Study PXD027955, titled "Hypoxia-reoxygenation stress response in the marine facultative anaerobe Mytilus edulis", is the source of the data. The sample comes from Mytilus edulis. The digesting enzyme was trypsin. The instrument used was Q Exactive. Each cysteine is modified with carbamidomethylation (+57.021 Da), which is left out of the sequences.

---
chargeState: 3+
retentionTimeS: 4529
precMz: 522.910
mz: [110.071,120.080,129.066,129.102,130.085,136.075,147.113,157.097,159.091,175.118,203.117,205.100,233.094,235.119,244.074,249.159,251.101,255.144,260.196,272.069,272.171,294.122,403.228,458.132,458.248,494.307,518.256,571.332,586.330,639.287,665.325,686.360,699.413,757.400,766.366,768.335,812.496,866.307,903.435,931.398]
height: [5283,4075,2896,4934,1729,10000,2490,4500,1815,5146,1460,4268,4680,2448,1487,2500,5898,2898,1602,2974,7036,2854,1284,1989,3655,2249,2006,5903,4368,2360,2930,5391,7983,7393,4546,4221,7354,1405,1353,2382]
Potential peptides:
* NPWEHYDMPHLK - highly likely
Modifications: none
Monoisotopic mass: 1565.7085 Da
Cleavages seen: 4 of 11
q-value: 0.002
Protein's organism: Mytilus edulis
Neutral mass: 1565.708 Da
Order not fixed by the main ion series: N1-H5, Y6-M8, P9-H10
Peak identities: imm(H) at 110.071 | y1-H2O at 129.102 | y1-NH3 at 130.085 | imm(Y) at 136.075 | y1 at 147.113 | imm(W) at 159.091 | y2 at 260.196 | y4 at 494.307 | y7 at 903.435